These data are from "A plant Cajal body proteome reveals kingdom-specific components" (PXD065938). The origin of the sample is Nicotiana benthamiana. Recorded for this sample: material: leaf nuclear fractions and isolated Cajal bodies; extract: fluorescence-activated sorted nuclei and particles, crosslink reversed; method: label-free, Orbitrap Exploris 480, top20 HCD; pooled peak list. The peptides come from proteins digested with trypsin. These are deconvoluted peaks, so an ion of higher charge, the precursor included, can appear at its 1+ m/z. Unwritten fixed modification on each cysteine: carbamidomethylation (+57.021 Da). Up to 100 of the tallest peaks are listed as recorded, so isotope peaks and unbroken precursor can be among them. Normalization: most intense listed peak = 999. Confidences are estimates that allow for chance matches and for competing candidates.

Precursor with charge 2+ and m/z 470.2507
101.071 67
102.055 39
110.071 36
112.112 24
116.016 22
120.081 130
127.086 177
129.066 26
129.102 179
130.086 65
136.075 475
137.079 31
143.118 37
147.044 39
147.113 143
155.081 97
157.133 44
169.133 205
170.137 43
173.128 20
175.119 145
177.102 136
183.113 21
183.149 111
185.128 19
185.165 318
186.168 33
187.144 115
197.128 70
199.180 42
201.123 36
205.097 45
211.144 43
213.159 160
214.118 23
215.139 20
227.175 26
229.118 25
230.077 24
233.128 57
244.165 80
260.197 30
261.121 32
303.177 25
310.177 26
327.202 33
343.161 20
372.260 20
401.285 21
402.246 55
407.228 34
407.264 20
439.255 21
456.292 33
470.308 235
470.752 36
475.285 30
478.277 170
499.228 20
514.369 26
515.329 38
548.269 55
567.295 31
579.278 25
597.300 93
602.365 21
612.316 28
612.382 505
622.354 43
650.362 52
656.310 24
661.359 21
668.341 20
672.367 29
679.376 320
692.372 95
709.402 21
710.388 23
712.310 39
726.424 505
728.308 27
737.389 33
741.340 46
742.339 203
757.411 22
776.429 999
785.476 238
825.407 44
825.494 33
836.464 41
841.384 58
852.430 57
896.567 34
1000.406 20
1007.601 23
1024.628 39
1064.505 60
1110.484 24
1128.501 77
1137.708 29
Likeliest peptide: YPGFNTLK (firm, 99%)
Mods: none
Mass error: +0.7 ppm
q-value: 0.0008
Precursor neutral mass: 938.487 Da
Stretches of unproven order: N5-T6
What each peak is: 776.43 (y7) | 136.08 (imm(Y)) | 679.38 (y6) | 129.10 (y1-H2O) | 147.11 (y1) | 120.08 (imm(F)) | 130.09 (y1-NH3) | 233.13 (a2) | 622.35 (y5) | 261.12 (b2) | 137.08 (imm(Y) isotope) | 475.29 (y4) | 260.20 (y2) | 661.36 (y6-H2O)